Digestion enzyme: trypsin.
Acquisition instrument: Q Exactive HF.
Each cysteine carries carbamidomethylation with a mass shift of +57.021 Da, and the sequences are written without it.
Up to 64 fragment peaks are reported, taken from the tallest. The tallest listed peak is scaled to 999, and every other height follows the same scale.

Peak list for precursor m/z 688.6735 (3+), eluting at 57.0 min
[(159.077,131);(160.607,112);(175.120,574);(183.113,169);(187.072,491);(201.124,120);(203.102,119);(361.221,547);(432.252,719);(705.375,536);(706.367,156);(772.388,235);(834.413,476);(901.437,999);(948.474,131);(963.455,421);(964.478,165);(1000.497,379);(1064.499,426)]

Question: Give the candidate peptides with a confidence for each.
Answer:
- DRLTGTAGEVTEECLASVR (0.99)

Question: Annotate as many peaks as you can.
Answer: y1 at 175.120 | y3 at 361.221 | y4 at 432.252 | y6 at 705.375 | y7 at 834.413 | y8 at 963.455 | y9 at 1064.499 | b8 at 772.388 | b9 at 901.437 | b10 at 1000.497 | internal-TG at 159.077 | internal-VT-H2O at 183.113 | internal-GE at 187.072 | internal-VT at 201.124

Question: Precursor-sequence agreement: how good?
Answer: The computed m/z is 688.6724; the error is therefore +1.6 ppm.

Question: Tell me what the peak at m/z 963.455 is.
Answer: The ion at m/z 963.455 is y8, corresponding to the last 8 residues (EECLASVR), charge 1+.

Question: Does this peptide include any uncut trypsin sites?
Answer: Missed cleavage count: 1; located after R2.